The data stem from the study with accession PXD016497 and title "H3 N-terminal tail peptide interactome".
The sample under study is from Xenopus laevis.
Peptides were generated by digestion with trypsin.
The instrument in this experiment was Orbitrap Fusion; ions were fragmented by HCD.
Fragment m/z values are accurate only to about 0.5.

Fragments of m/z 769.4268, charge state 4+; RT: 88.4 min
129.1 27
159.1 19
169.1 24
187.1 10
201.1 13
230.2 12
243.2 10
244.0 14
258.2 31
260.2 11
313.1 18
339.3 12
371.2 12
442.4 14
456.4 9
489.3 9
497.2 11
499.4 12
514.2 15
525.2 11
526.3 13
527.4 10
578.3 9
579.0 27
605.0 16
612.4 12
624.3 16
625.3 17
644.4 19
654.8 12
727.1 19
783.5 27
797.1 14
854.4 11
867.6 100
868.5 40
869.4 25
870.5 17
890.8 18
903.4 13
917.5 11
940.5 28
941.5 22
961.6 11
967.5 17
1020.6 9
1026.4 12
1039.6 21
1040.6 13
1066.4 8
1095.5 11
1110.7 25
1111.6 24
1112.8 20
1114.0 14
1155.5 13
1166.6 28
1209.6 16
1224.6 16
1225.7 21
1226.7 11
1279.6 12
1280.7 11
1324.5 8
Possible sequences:
- LFNHLSSLNESVPALGWVAVAPKPGPFVK 0.99
Mods: none | Precursor error: +0.9 ppm | Matched intensity: 40% | Bond coverage: 11 of 28 | Observed mass: 3073.678 Da | Stretches of unproven order: L1-L5, S6-N9, S11-V12, P13-A14, G16-W17, A21-K23, P24-K29
Peak annotations:
* 129.1 = y1-H2O
* 159.1 = imm. W
* 313.1 = b5²⁺
* 578.3 = b10²⁺
* 625.3 = b5
* 644.4 = y6
* 727.1 = y14²⁺
* 783.5 = y15²⁺
* 867.6 = y17²⁺
* 940.5 = y9
* 941.5 = y9+i
* 1026.4 = b9
* 1039.6 = y10
* 1040.6 = y10+i
* 1110.7 = y11
* 1155.5 = b10
* 1209.6 = y12
* 1224.6 = b11-H2O
* 1225.7 = y24²⁺ or b11-NH3